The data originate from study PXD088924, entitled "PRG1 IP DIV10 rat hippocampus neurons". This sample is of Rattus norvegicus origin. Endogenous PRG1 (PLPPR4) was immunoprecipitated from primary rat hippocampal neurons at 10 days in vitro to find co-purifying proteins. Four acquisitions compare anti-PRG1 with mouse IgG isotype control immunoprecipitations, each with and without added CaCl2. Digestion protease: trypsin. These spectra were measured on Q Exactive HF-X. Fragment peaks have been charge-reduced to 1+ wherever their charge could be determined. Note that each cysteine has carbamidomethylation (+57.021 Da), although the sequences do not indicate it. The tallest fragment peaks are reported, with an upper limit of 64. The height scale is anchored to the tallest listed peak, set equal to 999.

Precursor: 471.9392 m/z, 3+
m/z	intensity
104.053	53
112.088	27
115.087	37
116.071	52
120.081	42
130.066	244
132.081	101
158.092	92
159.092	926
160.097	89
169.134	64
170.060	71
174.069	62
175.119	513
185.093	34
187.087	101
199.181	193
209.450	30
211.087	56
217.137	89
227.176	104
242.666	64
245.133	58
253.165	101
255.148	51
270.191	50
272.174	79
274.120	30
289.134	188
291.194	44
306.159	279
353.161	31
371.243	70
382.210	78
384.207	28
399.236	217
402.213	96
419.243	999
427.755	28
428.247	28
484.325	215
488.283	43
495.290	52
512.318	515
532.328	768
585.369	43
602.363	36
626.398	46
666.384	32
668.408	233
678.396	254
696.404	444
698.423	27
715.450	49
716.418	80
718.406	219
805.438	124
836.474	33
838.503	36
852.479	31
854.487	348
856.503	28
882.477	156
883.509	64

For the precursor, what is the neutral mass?
1412.796 Da = 3 × (m/z − 1.00728).

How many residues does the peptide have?
It has 11 residues.

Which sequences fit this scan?
1) LRELPSWILMR (0.99)

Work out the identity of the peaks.
Imm-M = 104.053, Imm-R-NH3 = 112.088, y1-NH3 = 158.092, Imm-W = 159.092, Imm-W+i = 160.097, y1 = 175.119, internal-PS = 185.093, internal-IL-CO = 199.181, internal-LM-CO = 217.137, internal-IL = 227.176, internal-LM = 245.133, b2-NH3 = 253.165, b2 = 270.191, internal-SW = 274.120, y2-NH3 = 289.134, y2 = 306.159, a3 = 371.243, b3-NH3 = 382.210, b3 = 399.236, y3-NH3 = 402.213, y3 = 419.243, a4 = 484.325, b4-NH3 = 495.290, b4 = 512.318, y4 = 532.328, a6 = 668.408, b6-H2O = 678.396, b6 = 696.404, y5 = 718.406, y6 = 805.438, a7 = 854.487, b7 = 882.477

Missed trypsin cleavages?
1 (after R2).

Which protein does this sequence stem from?
ATP synthase F(0) complex subunit f, mitochondrial (Atp5mf, D3ZAF6), residues 17 to 27; number of other genes with the same peptide: 2.